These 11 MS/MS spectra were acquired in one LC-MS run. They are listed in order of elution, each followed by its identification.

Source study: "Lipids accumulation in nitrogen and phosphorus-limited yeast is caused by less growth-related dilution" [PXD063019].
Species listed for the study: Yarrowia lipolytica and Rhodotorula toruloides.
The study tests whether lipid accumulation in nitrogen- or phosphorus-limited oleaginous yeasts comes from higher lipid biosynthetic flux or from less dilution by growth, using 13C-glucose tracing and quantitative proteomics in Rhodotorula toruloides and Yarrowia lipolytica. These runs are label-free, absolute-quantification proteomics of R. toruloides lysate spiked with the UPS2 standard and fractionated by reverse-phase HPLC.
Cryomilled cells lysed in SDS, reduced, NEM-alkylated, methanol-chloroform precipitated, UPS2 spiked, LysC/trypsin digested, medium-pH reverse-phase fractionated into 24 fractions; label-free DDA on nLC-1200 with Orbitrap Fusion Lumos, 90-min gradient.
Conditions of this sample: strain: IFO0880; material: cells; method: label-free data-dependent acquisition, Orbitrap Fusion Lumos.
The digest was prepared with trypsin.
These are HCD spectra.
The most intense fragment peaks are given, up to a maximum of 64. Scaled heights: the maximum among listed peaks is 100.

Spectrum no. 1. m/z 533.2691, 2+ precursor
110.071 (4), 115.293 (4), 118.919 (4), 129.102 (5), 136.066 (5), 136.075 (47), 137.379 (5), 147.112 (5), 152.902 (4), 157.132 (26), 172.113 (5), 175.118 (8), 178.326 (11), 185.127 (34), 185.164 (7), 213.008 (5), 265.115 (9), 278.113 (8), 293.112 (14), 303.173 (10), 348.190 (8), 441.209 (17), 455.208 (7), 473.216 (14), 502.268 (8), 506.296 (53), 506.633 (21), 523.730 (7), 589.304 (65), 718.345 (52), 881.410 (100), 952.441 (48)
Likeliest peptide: IAYESAQQR, probability 99%
Intensity explained: 72%
Labelled peaks:
mz,ion
175.118,y1 +R
303.173,y2 +Q
502.268,y4 +AQ
589.304,y5 +S
718.345,y6 +E
881.410,y7 +Y
441.209,y7(2+)
952.441,y8 +A
185.127,b2 +IA
348.190,b3 +Y
157.132,a2
265.115,internal YE-28
293.112,internal YE
136.075,immonium Y

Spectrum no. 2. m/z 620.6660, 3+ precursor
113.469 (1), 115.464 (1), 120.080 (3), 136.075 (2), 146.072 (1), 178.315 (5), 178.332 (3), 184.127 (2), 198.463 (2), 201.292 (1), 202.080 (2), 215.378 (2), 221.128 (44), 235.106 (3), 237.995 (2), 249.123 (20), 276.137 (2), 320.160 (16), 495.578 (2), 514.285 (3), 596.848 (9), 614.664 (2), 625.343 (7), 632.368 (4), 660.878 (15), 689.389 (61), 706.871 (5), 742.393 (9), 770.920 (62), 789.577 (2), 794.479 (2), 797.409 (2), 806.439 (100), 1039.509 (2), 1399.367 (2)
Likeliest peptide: TFAYGGAGQGRPVTPPRK, probability 90%
Intensity explained: 86%
Labelled peaks:
mz,ion
596.848,y11(2+)
632.368,y12(2+) +A
660.878,y13(2+) +G
689.389,y14(2+) +G
770.920,y15(2+) +Y
514.285,y15(3+)
806.439,y16(2+) +A
249.123,b2 +TF
320.160,b3 +A
221.128,a2
614.664,prec-18(3+)
235.106,internal AY
120.080,immonium F
136.075,immonium Y

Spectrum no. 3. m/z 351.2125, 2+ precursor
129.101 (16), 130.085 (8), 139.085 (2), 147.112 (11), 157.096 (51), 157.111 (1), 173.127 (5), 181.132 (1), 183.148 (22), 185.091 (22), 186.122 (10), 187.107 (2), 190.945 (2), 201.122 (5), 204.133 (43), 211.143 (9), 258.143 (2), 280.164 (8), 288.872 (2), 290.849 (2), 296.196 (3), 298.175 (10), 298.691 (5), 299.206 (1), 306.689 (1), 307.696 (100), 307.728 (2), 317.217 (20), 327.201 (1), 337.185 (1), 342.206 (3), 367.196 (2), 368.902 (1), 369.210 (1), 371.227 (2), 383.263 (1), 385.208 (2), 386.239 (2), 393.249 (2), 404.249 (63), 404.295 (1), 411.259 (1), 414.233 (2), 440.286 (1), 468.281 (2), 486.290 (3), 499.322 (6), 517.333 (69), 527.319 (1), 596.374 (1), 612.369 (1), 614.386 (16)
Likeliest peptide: SPLSLGK, probability 99%
Intensity explained: 94%
Labelled peaks:
mz,ion
147.112,y1 +K
204.133,y2 +G
317.217,y3 +L
404.249,y4 +S
517.333,y5 +L
614.386,y6 +P
307.696,y6(2+)
185.091,b2 +SP
298.175,b3 +L
385.208,b4 +S
129.101,y1-18
130.085,y1-17
186.122,y2-18
187.107,y2-17
299.206,y3-18
386.239,y4-18
499.322,y5-18
596.374,y6-18
298.691,y6-18(2+)
280.164,b3-18
367.196,b4-18
157.096,a2
342.206,prec-18(2+)
173.127,internal LS-28
183.148,internal PL-28
201.122,internal LS
211.143,internal PL
258.143,internal SLG
371.227,internal LSLG
411.259,internal PLSL
468.281,internal PLSLG

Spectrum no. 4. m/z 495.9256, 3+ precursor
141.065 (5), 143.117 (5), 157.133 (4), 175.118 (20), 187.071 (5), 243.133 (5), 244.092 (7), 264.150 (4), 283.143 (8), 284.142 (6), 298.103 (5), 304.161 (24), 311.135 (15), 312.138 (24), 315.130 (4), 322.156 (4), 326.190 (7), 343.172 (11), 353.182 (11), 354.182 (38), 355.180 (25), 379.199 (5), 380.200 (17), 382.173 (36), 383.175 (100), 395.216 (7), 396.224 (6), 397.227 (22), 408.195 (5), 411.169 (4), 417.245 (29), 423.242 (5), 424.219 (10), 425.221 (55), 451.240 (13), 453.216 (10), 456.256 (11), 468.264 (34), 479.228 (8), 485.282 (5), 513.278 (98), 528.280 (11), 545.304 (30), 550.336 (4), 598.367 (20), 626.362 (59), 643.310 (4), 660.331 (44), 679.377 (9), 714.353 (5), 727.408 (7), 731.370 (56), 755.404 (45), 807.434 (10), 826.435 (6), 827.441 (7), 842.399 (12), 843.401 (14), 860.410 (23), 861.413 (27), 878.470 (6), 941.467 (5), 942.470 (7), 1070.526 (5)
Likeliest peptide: RGEIGLEADQIER, probability 99%
Intensity explained: 49%
Labelled peaks:
mz,ion
175.118,y1 +R
304.161,y2 +E
417.245,y3 +I
545.304,y4 +Q
660.331,y5 +D
731.370,y6 +A
860.410,y7 +E
343.172,b3 +RGE
456.256,b4 +I
513.278,b5 +G
626.362,b6 +L
755.404,b7 +E
826.435,b8 +A
941.467,b9 +D
528.280,y4-17
264.150,y4-18(2+)
643.310,y5-17
322.156,y5-17(2+)
842.399,y7-18
485.282,a5
598.367,a6
727.408,a7
187.071,internal GE
243.133,internal EI
244.092,internal DQ
315.130,internal ADQ

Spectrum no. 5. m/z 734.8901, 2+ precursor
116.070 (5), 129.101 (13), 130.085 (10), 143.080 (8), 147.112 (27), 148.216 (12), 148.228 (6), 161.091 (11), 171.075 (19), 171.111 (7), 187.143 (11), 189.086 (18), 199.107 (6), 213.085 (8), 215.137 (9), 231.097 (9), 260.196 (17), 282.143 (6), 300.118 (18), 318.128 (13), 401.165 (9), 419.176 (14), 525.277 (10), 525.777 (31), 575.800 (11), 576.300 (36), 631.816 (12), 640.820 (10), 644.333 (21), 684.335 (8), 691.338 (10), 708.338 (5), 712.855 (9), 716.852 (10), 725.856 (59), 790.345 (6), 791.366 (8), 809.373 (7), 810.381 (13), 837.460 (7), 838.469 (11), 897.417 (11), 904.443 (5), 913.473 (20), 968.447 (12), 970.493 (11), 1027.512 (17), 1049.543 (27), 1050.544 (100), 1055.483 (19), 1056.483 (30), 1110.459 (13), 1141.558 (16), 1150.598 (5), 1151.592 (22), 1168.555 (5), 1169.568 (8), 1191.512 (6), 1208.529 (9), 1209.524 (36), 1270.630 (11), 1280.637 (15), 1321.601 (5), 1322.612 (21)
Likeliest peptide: TLLNGGPTAPVSEGR, probability 90%
Intensity explained: 11%
Labelled peaks:
mz,ion
644.333,y6
913.473,y9 +PTA
970.493,y10 +G
1027.512,y11 +G
1141.558,y12 +N
215.137,b2 +TL
187.143,a2

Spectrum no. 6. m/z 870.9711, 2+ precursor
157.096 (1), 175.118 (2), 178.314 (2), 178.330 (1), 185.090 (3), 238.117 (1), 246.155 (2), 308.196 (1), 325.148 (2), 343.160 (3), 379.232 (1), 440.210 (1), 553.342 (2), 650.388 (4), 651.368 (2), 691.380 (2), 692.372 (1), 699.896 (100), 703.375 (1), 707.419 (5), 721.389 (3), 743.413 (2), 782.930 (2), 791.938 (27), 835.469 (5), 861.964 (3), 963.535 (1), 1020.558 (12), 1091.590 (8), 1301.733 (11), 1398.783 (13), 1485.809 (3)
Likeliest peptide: ASPSPPLAGQQGPPPIAR, probability 99%
Intensity explained: 98%
Labelled peaks:
mz,ion
175.118,y1 +R
246.155,y2 +A
553.342,y5 +PPI
650.388,y6 +P
707.419,y7 +G
835.469,y8 +Q
963.535,y9 +Q
1020.558,y10 +G
1091.590,y11 +A
1301.733,y13 +PL
651.368,y13(2+)
1398.783,y14 +P
699.896,y14(2+)
1485.809,y15 +S
743.413,y15(2+)
791.938,y16(2+) +P
343.160,b4
440.210,b5 +P
721.389,b8 +PLA
691.380,y14-17(2+)
782.930,y16-18(2+)
238.117,b3-18
325.148,b4-18
703.375,b8-18
861.964,prec-18(2+)
157.096,internal SP-28
185.090,internal SP
308.196,internal PPL
379.232,internal PPLA

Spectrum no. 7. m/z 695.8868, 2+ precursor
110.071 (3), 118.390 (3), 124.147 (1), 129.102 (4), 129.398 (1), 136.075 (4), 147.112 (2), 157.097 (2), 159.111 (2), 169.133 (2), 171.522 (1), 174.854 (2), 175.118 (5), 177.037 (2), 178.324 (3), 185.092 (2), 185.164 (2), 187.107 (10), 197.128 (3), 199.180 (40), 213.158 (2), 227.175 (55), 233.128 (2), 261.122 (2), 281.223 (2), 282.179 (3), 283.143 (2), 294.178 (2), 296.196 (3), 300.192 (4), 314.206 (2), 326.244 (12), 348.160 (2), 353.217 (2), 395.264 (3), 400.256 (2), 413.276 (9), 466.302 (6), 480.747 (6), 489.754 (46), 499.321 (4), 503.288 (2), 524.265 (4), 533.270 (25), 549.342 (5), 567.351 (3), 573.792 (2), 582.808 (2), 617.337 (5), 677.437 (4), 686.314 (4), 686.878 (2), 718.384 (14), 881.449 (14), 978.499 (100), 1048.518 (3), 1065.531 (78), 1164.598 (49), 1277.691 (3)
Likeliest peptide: ILVSPYTNTNIR, probability 99%
Intensity explained: 87%
Labelled peaks:
mz,ion
175.118,y1 +R
503.288,y4 +TNI
617.337,y5 +N
718.384,y6 +T
881.449,y7 +Y
978.499,y8 +P
489.754,y8(2+)
1065.531,y9 +S
533.270,y9(2+)
1164.598,y10 +V
582.808,y10(2+)
1277.691,y11 +L
227.175,b2 +IL
326.244,b3 +V
413.276,b4 +S
480.747,y8-18(2+)
524.265,y9-18(2+)
395.264,b4-18
199.180,a2
686.878,prec-18(2+)
157.097,internal SP-28
159.111,internal VS-28
185.092,internal SP
185.164,internal LV-28
187.107,internal VS
213.158,internal LV
233.128,internal PY-28
261.122,internal PY
282.179,internal LVS-18
300.192,internal LVS
136.075,immonium Y

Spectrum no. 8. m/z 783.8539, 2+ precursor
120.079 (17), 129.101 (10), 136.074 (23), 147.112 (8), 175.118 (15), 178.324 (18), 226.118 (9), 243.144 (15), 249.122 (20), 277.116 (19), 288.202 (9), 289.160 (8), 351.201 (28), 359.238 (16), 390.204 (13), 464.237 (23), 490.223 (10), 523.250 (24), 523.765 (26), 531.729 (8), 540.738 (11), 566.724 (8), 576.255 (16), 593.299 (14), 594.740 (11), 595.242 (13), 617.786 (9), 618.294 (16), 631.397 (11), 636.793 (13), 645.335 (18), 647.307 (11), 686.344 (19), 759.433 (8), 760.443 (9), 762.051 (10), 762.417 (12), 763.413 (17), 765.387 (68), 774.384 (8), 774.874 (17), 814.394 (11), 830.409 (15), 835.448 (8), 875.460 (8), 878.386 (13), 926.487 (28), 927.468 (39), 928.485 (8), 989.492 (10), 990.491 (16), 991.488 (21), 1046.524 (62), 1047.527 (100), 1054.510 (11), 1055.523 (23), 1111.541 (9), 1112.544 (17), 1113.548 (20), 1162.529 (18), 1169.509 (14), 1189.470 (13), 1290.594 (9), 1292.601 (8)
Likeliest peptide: FEQGNLC(+125.05)M(+15.99)LTGGR, probability 90%
Intensity explained: 16%
Labelled peaks:
mz,ion
175.118,y1 +R
289.160,y3 +GG
390.204,y4 +T
878.386,y7 +C(+125.05)M(+15.99)L
1162.529,y10 +GNL
1290.594,y11 +Q
277.116,b2 +FE
927.468,y8-64
636.793,y11-18(2+)
249.122,a2
120.079,immonium F

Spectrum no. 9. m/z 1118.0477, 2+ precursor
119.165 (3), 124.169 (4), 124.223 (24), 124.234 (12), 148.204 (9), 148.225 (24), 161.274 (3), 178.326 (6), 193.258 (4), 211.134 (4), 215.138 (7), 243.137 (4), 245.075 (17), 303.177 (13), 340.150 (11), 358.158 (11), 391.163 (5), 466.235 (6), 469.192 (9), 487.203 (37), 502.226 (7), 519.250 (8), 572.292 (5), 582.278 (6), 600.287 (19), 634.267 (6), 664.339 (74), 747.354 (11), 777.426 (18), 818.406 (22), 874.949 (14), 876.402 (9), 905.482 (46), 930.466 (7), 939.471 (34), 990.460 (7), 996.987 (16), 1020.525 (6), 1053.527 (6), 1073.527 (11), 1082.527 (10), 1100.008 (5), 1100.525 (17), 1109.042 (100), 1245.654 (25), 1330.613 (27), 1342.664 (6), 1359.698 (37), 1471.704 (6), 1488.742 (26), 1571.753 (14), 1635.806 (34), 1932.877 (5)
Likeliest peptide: EIDEIFENKPDQLPTYGRA, probability 99%
Intensity explained: 83%
Labelled peaks:
mz,ion
303.177,y3 +GRA
466.235,y4 +Y
664.339,y6 +PT
777.426,y7 +L
905.482,y8 +Q
1245.654,y11 +KPD
1359.698,y12 +N
1488.742,y13 +E
1635.806,y14 +F
818.406,y14(2+)
874.949,y15(2+) +I
939.471,y16(2+) +E
996.987,y17(2+) +D
1053.527,y18(2+) +I
243.137,b2 +EI
358.158,b3 +D
487.203,b4 +E
600.287,b5 +I
747.354,b6 +F
876.402,b7 +E
1330.613,b11
1571.753,b13 +QL
1073.527,b18(2+)
1342.664,y12-17
1471.704,y13-17
930.466,y16-18(2+)
340.150,b3-18
469.192,b4-18
582.278,b5-18
1100.525,b9-18
215.138,a2
572.292,a5
1109.042,prec-18(2+)
245.075,internal DE
391.163,internal FEN

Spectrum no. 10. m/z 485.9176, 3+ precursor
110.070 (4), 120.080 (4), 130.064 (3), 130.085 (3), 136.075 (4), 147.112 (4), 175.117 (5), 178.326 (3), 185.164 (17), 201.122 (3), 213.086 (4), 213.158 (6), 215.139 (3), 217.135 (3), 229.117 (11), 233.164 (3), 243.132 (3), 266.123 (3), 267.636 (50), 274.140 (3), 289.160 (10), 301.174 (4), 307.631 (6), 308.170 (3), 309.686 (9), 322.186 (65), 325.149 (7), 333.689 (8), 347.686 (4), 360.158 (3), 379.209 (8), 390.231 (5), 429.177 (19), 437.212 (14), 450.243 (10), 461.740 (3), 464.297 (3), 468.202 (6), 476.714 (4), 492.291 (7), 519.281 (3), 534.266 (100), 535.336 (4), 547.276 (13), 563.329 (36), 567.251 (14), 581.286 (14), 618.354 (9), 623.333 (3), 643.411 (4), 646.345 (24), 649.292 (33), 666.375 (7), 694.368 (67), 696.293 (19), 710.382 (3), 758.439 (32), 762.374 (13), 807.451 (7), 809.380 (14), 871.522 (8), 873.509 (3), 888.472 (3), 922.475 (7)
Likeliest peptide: IGHALAMLDPDFR, probability 99%
Intensity explained: 61%
Labelled peaks:
mz,ion
175.117,y1 +R
322.186,y2 +F
437.212,y3 +D
534.266,y4 +P
267.636,y4(2+)
649.292,y5 +D
325.149,y5(2+)
762.374,y6 +L
308.170,b3 +IGH
379.209,b4 +A
492.291,b5 +L
563.329,b6 +A
694.368,b7 +M
347.686,b7(2+)
807.451,b8 +L
922.475,b9 +D
461.740,b9(2+)
464.297,a5
535.336,a6
666.375,a7
201.122,internal LD-28
213.086,internal DP
229.117,internal LD
266.123,internal GHA
360.158,internal MLD
110.070,immonium H
120.080,immonium F

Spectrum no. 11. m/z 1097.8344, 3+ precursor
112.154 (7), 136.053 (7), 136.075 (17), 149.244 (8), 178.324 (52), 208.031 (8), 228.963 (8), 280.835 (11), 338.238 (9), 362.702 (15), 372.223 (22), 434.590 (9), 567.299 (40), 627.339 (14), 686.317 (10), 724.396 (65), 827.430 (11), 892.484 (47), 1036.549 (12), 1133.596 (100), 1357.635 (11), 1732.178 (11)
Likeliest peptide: WSDSPITEADLAAYDYSSDAPGSPAPPGTPQK, probability 90%
Intensity explained: 71%
Labelled peaks:
mz,ion
372.223,y3 +PQK
627.339,y6 +PGT
724.396,y7 +P
362.702,y7(2+)
892.484,y9 +PA
1036.549,y11 +GS
1133.596,y12 +P
567.299,y12(2+)
686.317,b6
1357.635,b13
136.075,immonium Y